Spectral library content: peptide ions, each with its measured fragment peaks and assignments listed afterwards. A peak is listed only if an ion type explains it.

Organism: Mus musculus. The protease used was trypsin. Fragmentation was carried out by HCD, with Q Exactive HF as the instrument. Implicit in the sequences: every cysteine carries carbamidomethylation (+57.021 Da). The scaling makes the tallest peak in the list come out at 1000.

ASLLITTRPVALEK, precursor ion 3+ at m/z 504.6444
- 102.056:196 [imm(E)]
- 129.103:789 [y1-H2O]
- 130.087:806 [y1-NH3]
- 131.082:479 [a2]
- 141.066:65 [b2-H2O]
- 147.113:961 [y1]
- 159.077:500 [b2]
- 169.134:111 [int(PV-CO)]
- 173.129:688 [int(SL-CO)]
- 187.145:60 [int(IT-CO)]
- 197.129:36 [int(PV)]
- 199.181:1000 [int(LL-CO)]
- 201.124:336 [int(SL)]
- 215.140:112 [int(IT)]
- 227.176:421 [int(LL)]
- 243.135:54 [int(LE)]
- 254.150:832 [b3-H2O]
- 258.145:656 [y2-H2O]
- 268.166:146 [int(PVA)]
- 272.161:234 [b3]
- 276.155:220 [y2]
- 314.208:146 [int(SLL)]
- 359.204:39 [int(TTR)]
- 460.277:38 [y4]
- 472.286:48 [int(ITTR)]
- 507.802:211 [y9++]
- 564.343:241 [y10++]
- 620.886:218 [y11++]
- 656.396:149 [y6]
- 913.545:125 [y8]
- 953.568:64 [b9]
- 1014.589:392 [y9]
- 1127.673:238 [y10]
Reliability: 0.99